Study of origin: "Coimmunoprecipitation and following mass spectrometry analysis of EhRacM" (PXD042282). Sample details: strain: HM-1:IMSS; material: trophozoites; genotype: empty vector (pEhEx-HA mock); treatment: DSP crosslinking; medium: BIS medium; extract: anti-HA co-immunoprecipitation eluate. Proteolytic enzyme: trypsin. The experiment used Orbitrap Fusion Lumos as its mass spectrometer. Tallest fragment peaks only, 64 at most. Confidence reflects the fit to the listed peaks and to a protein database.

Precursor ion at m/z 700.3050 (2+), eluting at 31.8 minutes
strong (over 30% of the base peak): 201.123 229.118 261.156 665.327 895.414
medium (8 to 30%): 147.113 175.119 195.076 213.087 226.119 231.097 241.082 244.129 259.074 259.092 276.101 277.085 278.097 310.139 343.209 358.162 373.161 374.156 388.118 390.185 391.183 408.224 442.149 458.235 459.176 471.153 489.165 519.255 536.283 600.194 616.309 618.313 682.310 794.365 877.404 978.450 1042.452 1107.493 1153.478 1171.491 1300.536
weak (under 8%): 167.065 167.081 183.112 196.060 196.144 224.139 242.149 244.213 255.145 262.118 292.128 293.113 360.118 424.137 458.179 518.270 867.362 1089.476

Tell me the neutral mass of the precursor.
Neutral mass: 1398.595 Da; formula: (m/z − 1.00728) × 2.

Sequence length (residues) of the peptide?
It contains 11 residues.

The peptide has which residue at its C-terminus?
Residue: lysine (K).

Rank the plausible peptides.
VEEM[+15.9949]TEEQFNK
Probability: 99%

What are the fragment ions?
m/z 147.113: y1
m/z 201.123: a2
m/z 213.087: TE-H2O internal
m/z 229.118: b2
m/z 231.097: TE internal
m/z 241.082: EE-H2O internal
m/z 244.129: y2-NH3
m/z 259.074: EM[+15.9949]-H2O internal
m/z 259.092: EE internal
m/z 261.156: y2
m/z 262.118: FN internal
m/z 277.085: EM[+15.9949] internal
m/z 358.162: b3
m/z 408.224: y3
m/z 518.270: y4-H2O
m/z 519.255: y4-NH3
m/z 536.283: y4
m/z 665.327: y5
m/z 794.365: y6
m/z 877.404: y7-H2O
m/z 895.414: y7
m/z 978.450: y8-CH4SO
m/z 1042.452: y8
m/z 1107.493: y9-CH4SO
m/z 1153.478: y9-H2O
m/z 1171.491: y9
m/z 1300.536: y10

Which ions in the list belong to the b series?
b2 and b3.

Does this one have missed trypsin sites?
There are none.

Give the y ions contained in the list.
y1, y2, y3, y4, y5, y6, y7, y8, y9 and y10.

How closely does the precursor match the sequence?
The theoretical value, m/z 700.3059, yields a relative error of -1.3 ppm.